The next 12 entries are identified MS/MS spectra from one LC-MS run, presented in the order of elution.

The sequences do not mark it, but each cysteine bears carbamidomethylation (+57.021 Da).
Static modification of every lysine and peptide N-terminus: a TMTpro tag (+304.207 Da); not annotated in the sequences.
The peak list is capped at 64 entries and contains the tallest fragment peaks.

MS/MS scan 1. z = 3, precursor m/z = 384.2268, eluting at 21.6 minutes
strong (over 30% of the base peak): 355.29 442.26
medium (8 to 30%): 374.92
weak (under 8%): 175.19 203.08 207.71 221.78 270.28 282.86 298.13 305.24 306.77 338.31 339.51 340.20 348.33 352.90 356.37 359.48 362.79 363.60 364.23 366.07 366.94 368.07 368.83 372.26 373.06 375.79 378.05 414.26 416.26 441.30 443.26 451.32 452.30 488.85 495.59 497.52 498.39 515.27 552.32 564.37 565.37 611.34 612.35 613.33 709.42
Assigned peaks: 416.26 is y4; 612.35 is y6 +PV; 306.77 is y6++; 355.29 is y7++ +P; 442.26 is b1 +H; 414.26 is a1; 443.26 is b1 isotope; 613.33 is y6 isotope
Peptide: HPPVSPGR
Certainty: 0.90

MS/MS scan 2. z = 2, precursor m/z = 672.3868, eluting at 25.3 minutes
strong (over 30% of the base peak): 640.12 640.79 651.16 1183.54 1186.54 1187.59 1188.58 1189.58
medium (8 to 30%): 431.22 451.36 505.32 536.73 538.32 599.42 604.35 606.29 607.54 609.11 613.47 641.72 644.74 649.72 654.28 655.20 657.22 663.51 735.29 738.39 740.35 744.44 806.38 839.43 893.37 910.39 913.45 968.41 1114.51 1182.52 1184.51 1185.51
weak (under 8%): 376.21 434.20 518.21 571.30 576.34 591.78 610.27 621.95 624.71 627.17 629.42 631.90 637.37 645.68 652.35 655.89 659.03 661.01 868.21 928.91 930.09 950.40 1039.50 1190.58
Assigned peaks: 451.36 is y1 +K; 538.32 is y2 +S; 609.11 is y3 +A; 738.39 is y4 +E; 839.43 is y5 +T; 968.41 is y6 +E; 376.21 is b1 +A; 505.32 is b2 +E; 606.29 is b3 +T; 735.29 is b4 +E; 806.38 is b5 +A; 893.37 is b6 +S; 434.20 is y1-NH3; 950.40 is y6-H2O; 663.51 is parent-H2O++; 610.27 is y3 isotope
Peptide: AETEASK
Certainty: 0.90

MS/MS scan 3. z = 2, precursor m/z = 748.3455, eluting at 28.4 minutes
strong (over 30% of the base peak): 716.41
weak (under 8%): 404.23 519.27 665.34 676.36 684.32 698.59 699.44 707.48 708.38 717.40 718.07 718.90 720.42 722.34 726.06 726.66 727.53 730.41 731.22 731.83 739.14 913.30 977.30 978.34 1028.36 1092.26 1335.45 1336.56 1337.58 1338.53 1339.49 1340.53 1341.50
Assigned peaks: 730.41 is y6; 977.30 is y8 +SC; 519.27 is b2 +VD; 731.22 is y6 isotope; 978.34 is y8 isotope
Peptide: VDSCASM(ox)YSR
Certainty: 0.90

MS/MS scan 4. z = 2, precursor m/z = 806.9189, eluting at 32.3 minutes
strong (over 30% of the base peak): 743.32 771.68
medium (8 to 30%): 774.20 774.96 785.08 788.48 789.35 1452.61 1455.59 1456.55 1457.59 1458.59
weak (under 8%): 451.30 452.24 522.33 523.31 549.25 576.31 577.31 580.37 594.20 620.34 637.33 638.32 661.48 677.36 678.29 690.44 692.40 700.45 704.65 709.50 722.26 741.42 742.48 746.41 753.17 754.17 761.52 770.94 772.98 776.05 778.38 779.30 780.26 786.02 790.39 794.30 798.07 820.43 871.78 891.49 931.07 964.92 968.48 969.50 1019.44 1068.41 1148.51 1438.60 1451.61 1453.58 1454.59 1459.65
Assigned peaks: 891.49 is y9; 1019.44 is y10 +Q; 1148.51 is y11 +E; 594.20 is b2 +CE; 722.26 is b3 +Q; 1068.41 is b7; 1438.60 is b11; 576.31 is b2-H2O; 969.50 is a6
Peptide: CEQSTSATLGVR
Certainty: 0.90

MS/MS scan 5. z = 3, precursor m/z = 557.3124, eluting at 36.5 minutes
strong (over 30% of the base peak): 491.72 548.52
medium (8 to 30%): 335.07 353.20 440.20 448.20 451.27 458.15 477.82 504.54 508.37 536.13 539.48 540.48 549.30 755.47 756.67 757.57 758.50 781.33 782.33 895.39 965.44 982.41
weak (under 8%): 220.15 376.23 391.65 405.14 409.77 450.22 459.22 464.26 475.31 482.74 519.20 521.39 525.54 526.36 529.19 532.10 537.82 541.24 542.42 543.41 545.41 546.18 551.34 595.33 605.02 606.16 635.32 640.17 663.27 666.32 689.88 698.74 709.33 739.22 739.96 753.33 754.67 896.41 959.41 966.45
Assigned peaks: 753.33 is y6; 965.44 is y8 +LV; 353.20 is b3++ +RED; 966.45 is y8 isotope
Peptide: REDLVYQSTVR
Certainty: 0.90

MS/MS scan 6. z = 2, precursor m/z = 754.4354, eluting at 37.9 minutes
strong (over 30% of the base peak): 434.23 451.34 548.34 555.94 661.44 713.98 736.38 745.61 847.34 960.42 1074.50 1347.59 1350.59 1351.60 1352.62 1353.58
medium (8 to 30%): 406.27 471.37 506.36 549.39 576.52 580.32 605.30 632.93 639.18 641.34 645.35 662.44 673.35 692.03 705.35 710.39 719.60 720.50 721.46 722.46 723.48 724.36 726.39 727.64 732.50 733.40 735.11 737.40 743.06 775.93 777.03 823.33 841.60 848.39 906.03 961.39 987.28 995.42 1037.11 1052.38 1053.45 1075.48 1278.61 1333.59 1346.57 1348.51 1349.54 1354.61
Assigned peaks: 451.34 is y1 +K; 548.34 is y2 +P; 661.44 is y3 +I; 1074.50 is y7; 434.23 is b1 +E; 645.35 is b3 +PN; 732.50 is b4 +S; 847.34 is b5 +D; 960.42 is b6 +I; 406.27 is a1; 745.61 is parent-H2O++; 549.39 is y2 isotope; 662.44 is y3 isotope; 733.40 is b4 isotope; 848.39 is b5 isotope; 961.39 is b6 isotope; 1075.48 is y7 isotope
Peptide: EPNSDIPK
Certainty: 0.99

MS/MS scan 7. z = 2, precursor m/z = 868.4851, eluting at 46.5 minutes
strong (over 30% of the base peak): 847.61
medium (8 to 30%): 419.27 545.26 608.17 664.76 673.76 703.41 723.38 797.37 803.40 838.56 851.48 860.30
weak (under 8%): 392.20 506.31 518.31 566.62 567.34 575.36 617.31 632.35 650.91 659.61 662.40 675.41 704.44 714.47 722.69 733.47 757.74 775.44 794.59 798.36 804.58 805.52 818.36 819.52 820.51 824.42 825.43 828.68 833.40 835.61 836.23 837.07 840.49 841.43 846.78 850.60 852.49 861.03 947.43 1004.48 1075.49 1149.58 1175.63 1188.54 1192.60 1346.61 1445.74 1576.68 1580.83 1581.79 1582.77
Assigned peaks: 545.26 is y5; 818.36 is y8 +SAD; 1004.48 is y10 +SV; 1075.49 is y11 +A; 1188.54 is y12 +L; 392.20 is b1 +S; 714.47 is b4-H2O; 860.30 is parent-NH3++
Peptide: SRLASVSADAEVAR
Certainty: 0.90

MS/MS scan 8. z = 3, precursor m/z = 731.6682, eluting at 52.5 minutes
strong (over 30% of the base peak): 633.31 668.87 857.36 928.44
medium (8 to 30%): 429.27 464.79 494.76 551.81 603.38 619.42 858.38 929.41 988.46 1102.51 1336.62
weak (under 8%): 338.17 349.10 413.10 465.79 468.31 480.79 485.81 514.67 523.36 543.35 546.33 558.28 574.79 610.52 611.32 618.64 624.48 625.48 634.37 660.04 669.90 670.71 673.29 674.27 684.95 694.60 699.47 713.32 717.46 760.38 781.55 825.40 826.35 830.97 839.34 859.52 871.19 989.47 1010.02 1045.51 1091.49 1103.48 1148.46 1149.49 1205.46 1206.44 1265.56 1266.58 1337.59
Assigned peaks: 338.17 is y2 +YR; 558.28 is y4 +GY; 673.29 is y5 +D; 760.38 is y6 +S; 857.36 is y7 +P; 429.27 is y7++; 464.79 is y8++ +A; 1091.49 is y9 +Y; 546.33 is y9++; 1148.46 is y10 +G; 574.79 is y10++; 1205.46 is y11 +G; 603.38 is y11++; 684.95 is y12++ +Y; 468.31 is b1 +Y; 825.40 is b4 +QDN; 988.46 is b5 +Y; 494.76 is b5++; 1045.51 is b6 +G; 1102.51 is b7 +G; 551.81 is b7++; 1265.56 is b8 +Y; 633.31 is b8++; 1336.62 is b9 +A; 668.87 is b9++; 928.44 is y8 or b14++; 674.27 is y5 isotope; 826.35 is b4 isotope; 858.38 is y7 isotope; 989.47 is b5 isotope; 1103.48 is b7 isotope; 1149.49 is y10 isotope; 1206.44 is y11 isotope; 1266.58 is b8 isotope; 1337.59 is b9 isotope
Peptide: YQDNYGGYAPSDGYYR
Certainty: 0.99

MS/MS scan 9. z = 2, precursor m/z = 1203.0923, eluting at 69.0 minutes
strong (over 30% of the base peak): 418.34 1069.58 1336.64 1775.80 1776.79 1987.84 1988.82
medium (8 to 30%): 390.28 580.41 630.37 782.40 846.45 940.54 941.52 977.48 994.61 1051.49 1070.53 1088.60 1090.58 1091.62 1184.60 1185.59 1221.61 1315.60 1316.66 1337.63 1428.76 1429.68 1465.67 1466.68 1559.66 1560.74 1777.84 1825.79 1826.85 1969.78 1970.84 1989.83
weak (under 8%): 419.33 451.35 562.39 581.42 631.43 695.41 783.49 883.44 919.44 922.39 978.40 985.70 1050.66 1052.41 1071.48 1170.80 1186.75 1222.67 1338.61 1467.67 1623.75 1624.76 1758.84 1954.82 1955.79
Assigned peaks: 451.35 is y1 +K; 580.41 is y2 +E; 695.41 is y3 +D; 782.40 is y4 +S; 883.44 is y5 +T; 940.54 is y6 +G; 1069.58 is y7 +E; 1184.60 is y8 +D; 1315.60 is y9 +M; 1428.76 is y10 +L; 1559.66 is y11 +M; 1775.80 is y13 +SE; 1987.84 is y15 +PD; 994.61 is y15++; 418.34 is b1 +I; 630.37 is b3 +PD; 846.45 is b5 +SE; 977.48 is b6 +M; 1090.58 is b7 +L; 1221.61 is b8 +M; 1336.64 is b9 +D; 1465.67 is b10 +E; 1623.75 is b12 +GT; 1825.79 is b14 +SD; 1954.82 is b15 +E; 562.39 is y2-H2O; 922.39 is y6-H2O; 1051.49 is y7-H2O; 1758.84 is y13-NH3; 1969.78 is y15-H2O; 390.28 is a1; 419.33 is b1 isotope; 581.42 is y2 isotope; 631.43 is b3 isotope; 783.49 is y4 isotope; 941.52 is y6 isotope; 978.40 is b6 isotope; 1070.53 is y7 isotope; 1091.62 is b7 isotope; 1222.67 is b8 isotope; 1316.66 is y9 isotope; 1337.63 is b9 isotope; 1429.68 is y10 isotope; 1466.68 is b10 isotope; 1560.74 is y11 isotope; 1624.76 is b12 isotope; 1776.79 is y13 isotope; 1955.79 is b15 isotope; 1988.82 is y15 isotope
Peptide: IPDSEMLMDEGTSDEK
Certainty: 0.99

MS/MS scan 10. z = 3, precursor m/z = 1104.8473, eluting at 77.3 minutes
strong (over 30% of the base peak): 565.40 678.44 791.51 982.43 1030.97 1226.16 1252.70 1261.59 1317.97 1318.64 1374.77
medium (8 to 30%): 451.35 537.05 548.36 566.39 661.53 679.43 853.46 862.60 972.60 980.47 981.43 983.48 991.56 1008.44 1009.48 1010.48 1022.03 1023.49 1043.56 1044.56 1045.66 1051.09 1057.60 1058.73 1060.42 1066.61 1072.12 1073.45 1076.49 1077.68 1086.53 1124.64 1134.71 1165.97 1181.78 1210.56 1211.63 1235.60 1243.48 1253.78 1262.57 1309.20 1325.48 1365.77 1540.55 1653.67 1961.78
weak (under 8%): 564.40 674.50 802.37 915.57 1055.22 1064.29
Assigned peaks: 451.35 is y1 +K; 565.40 is y2 +N; 678.44 is y3 +I; 791.51 is y4 +L; 862.60 is y5 +A; 1124.64 is y7 +DF; 1181.78 is y8 +G; 1252.70 is y9 +A; 1165.97 is y19++; 853.46 is b5; 982.43 is b6 +E; 1210.56 is b8 +PM; 1325.48 is b9 +D; 1961.78 is b15; 981.43 is b15++; 1030.97 is b16++ +V; 1066.61 is b17++ +A; 1226.16 is b20++ +GDF; 1261.59 is b21++ +A; 1317.97 is b22++ +L; 1374.77 is b23++ +I; 548.36 is y2-NH3; 661.53 is y3-NH3; 991.56 is y6-H2O; 972.60 is b15-H2O++; 1022.03 is b16-H2O++; 1057.60 is b17-H2O++; 1309.20 is b22-H2O++; 1365.77 is b23-H2O++; 566.39 is y2 isotope; 679.43 is y3 isotope; 983.48 is b6 isotope; 1211.63 is b8 isotope; 1253.78 is y9 isotope
Peptide: GSCEDEPMDSTM(ox)DDAVAGDFALINK
Certainty: 0.95

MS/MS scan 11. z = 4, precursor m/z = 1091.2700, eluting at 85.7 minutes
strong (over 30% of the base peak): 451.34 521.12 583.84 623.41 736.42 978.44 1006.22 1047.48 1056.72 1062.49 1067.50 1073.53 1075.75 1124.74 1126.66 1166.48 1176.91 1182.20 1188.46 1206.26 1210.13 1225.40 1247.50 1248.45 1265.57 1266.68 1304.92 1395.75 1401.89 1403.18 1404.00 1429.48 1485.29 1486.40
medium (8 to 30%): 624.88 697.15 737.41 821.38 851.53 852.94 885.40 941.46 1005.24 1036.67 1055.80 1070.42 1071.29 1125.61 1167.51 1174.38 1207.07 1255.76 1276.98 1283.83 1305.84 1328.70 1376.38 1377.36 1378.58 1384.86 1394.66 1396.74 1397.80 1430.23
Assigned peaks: 451.34 is y1 +K; 623.41 is y3 +GD; 851.53 is y5 +DL; 1255.76 is y8 +EM(ox)Q; 697.15 is y9++ +H; 852.94 is y12++ +AQI; 1124.74 is y17++; 1206.26 is y18++ +Y; 885.40 is y20+++ +EI; 1384.86 is y21++ +D; 1276.98 is y31+++; 1067.50 is b7; 1166.48 is b8 +V; 1265.57 is b9 +V; 1394.66 is b10 +E; 1176.91 is b18++; 1429.48 is b23++; 1036.67 is b25+++ +IH; 1304.92 is b32+++; 736.42 is b4 or y4; 1126.66 is y7 or b17++; 1167.51 is b8 isotope; 1266.68 is b9 isotope
Peptide: DDSNESDVVESLDEIYHTGTFAQIHEM(ox)QDLGDK
Certainty: 0.99

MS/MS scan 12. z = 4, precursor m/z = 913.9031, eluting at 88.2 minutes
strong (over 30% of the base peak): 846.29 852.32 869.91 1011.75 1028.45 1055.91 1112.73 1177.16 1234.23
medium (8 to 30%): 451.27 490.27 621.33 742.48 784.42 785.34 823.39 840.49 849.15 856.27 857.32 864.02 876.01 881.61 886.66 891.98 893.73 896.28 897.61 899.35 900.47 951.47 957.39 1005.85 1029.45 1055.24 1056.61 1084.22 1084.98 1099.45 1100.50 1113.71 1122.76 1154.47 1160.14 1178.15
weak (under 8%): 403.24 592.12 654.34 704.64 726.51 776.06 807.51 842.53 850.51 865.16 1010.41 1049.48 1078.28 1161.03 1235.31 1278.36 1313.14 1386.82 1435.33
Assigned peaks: 403.24 is y3 +DLR; 490.27 is y4 +S; 621.33 is y5 +M; 784.42 is y6 +Y; 899.35 is y7 +D; 1028.45 is y8 +E; 1099.45 is y9 +A; 1049.48 is y26+++; 654.34 is b3 +MAF; 850.51 is b5 +PV; 1055.91 is b15++; 1112.73 is b16++ +L; 1177.16 is b17++ +E; 1234.23 is b18++ +N; 1313.14 is b20++ +SA; 1435.33 is b22++ +ED; 1010.41 is y8-H2O; 891.98 is y15-H2O++; 900.47 is y7 isotope; 1029.45 is y8 isotope; 1100.50 is y9 isotope
Peptide: MAFPVDM(ox)LENCSHEELENSAEDYMSDLR
Certainty: 0.95

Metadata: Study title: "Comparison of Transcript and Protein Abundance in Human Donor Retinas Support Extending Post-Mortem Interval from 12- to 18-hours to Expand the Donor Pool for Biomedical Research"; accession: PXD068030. The material is from Homo sapiens. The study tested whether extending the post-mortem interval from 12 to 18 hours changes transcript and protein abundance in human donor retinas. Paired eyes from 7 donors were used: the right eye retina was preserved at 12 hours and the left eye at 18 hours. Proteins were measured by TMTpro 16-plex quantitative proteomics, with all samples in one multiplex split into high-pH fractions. Sample details: material: retina (macular punch inferior to fovea); mixed in multiplex: post-mortem interval 12 h and 18 h, 7 donors; fraction: high pH fraction 20% acetonitrile. Digestion: trypsin. The instrument was Orbitrap Eclipse, and the fragmentation method was CID. Low-resolution MS/MS; allow 0.5 m/z on fragment masses.